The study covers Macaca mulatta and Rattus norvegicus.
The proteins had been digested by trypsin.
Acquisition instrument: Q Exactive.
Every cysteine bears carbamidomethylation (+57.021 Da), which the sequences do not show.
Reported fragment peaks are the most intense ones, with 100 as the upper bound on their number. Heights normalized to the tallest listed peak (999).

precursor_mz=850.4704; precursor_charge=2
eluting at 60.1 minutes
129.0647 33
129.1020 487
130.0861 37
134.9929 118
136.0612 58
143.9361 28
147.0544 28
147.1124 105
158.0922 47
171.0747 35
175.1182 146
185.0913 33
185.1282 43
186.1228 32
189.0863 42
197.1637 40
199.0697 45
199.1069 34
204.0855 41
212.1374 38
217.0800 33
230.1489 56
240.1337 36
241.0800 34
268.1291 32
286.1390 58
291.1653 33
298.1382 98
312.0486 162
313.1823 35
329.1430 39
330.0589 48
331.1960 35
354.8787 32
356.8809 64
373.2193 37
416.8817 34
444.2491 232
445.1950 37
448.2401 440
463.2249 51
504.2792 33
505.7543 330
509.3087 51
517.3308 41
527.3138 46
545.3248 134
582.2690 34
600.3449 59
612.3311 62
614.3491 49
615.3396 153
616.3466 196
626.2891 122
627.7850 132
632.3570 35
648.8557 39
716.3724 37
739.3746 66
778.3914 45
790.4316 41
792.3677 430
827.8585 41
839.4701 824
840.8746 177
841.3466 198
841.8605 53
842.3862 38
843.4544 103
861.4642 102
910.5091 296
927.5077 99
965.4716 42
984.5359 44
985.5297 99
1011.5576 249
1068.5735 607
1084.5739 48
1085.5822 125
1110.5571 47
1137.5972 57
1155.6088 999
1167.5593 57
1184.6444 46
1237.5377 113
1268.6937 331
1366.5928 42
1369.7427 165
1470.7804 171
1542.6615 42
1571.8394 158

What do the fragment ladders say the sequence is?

Converting the precursor at m/z 850.4704 (2+) to neutral mass gives 1698.926 Da.

Series: y; read from: C-terminus; start: water plus a proton (19.018):
y1 175.1182: +156.1004 = R
y3 373.2193: +198.1011 = a gap that may be P + T (this step gives no order)
y4 444.2491: +71.0298 = A
y ion 600.3449: +156.0958 = a gap that may be R, or G + V (this step gives no order)
y ion 839.4701: +239.1252 = residues left unassigned
y ion 910.5091: +71.0390 = A
y ion 1011.5576: +101.0485 = T
y ion 1068.5735: +57.0159 = G
y ion 1155.6088: +87.0353 = S
y ion 1268.6937: +113.0849 = L/I
y ion 1369.7427: +101.0490 = T
y ion 1470.7804: +101.0377 = T
y ion 1571.8394: +101.0590 = T
What remains between the final y ion and the whole peptide (MH+)? 128.09 = K

With a proton (1.007) as the starting point, the b ladder from the N-terminus reads:
b2 230.1489: +229.1416 = a gap that may be K + T (this step gives no order)
b3 331.1960: +101.0471 = T
b5 545.3248: +214.1288 = a gap that may be L/I + T (this step gives no order)
b6 632.3570: +87.0322 = S
b8 790.4316: +158.0746 = a gap that may be A + S, or G + T (this step gives no order)
b9 861.4642: +71.0326 = A

From these steps alone: KTTTLSGTA<239.1252><156.0958>A<198.1011>R. Read L as L or I.

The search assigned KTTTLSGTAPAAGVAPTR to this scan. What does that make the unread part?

239.1252 Da is PAA, whose residues add up to 239.127.
156.0958 Da is GV, whose residues add up to 156.090.
198.1011 Da is PT, whose residues add up to 198.100.
Peptide mass: 1698.926 Da (calculated).

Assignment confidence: very high, 99%
Interpreted peaks: 129.0647 -> internal AG; 158.0922 -> y1-17; 175.1182 -> y1; 199.1069 -> internal PT; 212.1374 -> b2-18; 230.1489 -> b2; 240.1337 -> internal APA; 313.1823 -> b3-18; 331.1960 -> b3; 373.2193 -> y3; 444.2491 -> y4; 517.3308 -> a5; 527.3138 -> b5-18; 545.3248 -> b5; 600.3449 -> y6; 614.3491 -> b6-18; 615.3396 -> b6-17; 632.3570 -> b6; 790.4316 -> b8; 839.4701 -> y9; 843.4544 -> b9-18; 861.4642 -> b9; 910.5091 -> y10; 1011.5576 -> y11; 1068.5735 -> y12; 1137.5972 -> y13-18; 1155.6088 -> y13; 1268.6937 -> y14; 1369.7427 -> y15; 1470.7804 -> y16; 1571.8394 -> y17